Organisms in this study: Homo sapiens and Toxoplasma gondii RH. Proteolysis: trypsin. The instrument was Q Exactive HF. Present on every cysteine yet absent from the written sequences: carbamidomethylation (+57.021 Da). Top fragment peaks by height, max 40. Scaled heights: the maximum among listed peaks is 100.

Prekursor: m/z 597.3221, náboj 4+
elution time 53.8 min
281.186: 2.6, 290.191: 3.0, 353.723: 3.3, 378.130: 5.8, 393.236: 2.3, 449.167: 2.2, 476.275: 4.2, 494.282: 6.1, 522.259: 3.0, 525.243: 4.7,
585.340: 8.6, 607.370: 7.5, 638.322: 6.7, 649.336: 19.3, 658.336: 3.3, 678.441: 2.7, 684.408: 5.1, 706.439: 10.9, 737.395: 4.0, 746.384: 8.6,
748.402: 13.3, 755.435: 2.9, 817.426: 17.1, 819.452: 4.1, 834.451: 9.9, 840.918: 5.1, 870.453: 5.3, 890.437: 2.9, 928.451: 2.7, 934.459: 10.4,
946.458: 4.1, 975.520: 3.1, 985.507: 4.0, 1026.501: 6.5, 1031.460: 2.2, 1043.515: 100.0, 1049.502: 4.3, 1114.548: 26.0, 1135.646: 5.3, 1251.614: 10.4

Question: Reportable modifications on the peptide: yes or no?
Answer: Negative.

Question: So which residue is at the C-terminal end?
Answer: Arginine, R.

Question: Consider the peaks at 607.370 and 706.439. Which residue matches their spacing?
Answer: It works out to 99.069, which fits valine (V) (residue mass 99.068).

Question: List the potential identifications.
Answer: RVHTIVISTQHAPEASNEQLR (confidence 0.99)

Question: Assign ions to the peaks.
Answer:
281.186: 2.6 n/a, 290.191: 3.0 n/a, 353.723: 3.3 b6 2+, 378.130: 5.8 n/a, 393.236: 2.3 b3, 449.167: 2.2 n/a, 476.275: 4.2 b4-H2O, 494.282: 6.1 b4, 522.259: 3.0 y9 2+, 525.243: 4.7 n/a,
585.340: 8.6 n/a, 607.370: 7.5 b5, 638.322: 6.7 n/a, 649.336: 19.3 n/a, 658.336: 3.3 n/a, 678.441: 2.7 a6, 684.408: 5.1 n/a, 706.439: 10.9 b6, 737.395: 4.0 n/a, 746.384: 8.6 y6,
748.402: 13.3 n/a, 755.435: 2.9 n/a, 817.426: 17.1 y7, 819.452: 4.1 n/a, 834.451: 9.9 n/a, 840.918: 5.1 y15 2+, 870.453: 5.3 n/a, 890.437: 2.9 y16 2+, 928.451: 2.7 y8-H2O, 934.459: 10.4 n/a,
946.458: 4.1 y8, 975.520: 3.1 n/a, 985.507: 4.0 n/a, 1026.501: 6.5 y9-NH3, 1031.460: 2.2 n/a, 1043.515: 100.0 y9, 1049.502: 4.3 n/a, 1114.548: 26.0 y10, 1135.646: 5.3 b10, 1251.614: 10.4 y11

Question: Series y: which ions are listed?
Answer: y6, y7, y8, y9, y10, y11, y15 and y16.

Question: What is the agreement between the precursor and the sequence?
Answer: Using the theoretical m/z of 597.3201, one obtains an error of +3.3 ppm.